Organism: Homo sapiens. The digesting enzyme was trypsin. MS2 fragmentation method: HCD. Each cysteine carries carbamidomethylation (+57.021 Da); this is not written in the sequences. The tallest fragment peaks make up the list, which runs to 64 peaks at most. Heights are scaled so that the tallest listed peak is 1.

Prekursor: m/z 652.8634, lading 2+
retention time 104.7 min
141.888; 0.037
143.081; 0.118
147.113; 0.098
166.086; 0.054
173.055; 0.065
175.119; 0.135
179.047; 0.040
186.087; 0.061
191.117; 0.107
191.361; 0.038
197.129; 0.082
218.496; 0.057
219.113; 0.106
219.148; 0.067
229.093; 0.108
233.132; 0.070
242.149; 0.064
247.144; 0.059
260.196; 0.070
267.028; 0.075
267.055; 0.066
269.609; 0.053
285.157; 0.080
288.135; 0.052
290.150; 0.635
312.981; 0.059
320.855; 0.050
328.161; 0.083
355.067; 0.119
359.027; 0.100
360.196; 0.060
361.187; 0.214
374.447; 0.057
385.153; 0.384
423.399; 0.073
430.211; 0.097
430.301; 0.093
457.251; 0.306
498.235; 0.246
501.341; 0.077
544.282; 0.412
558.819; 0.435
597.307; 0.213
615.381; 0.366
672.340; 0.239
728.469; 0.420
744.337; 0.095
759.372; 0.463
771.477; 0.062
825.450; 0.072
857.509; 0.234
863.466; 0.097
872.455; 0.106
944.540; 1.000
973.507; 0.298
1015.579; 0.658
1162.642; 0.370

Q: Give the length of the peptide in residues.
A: 12 residues.

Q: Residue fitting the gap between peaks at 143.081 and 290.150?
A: A difference of 147.069 is observed; it matches phenylalanine (F), residue mass 147.068.

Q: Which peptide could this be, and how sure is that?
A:
1) (+43.01)-VFASELNAGIIK (0.99)

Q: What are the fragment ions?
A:
ion	m/z
b1	143.081
y1	147.113
internal-NA	186.087
internal-FA-CO	191.117
internal-FA	219.113
internal-AGI	242.149
y2	260.196
b2	290.150
b3	361.187
b4-H2O	430.211
y4	430.301
y5	501.341
y6	615.381
b6-H2O	672.340
y7	728.469
y8	857.509
y9	944.540
y10	1015.579
y11	1162.642

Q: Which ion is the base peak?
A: Peak at m/z 944.540, assigned y9: the last 9 residues (SELNAGIIK), charge 1+.

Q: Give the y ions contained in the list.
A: y1, y2, y4, y5, y6, y7, y8, y9, y10 and y11.

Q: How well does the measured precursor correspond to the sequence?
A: m/z calculated: 652.8641. Resulting error: -1.0 ppm.

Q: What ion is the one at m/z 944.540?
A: Ion: y9. m/z: 944.540. Corresponds to the last 9 residues (SELNAGIIK), charge 1+.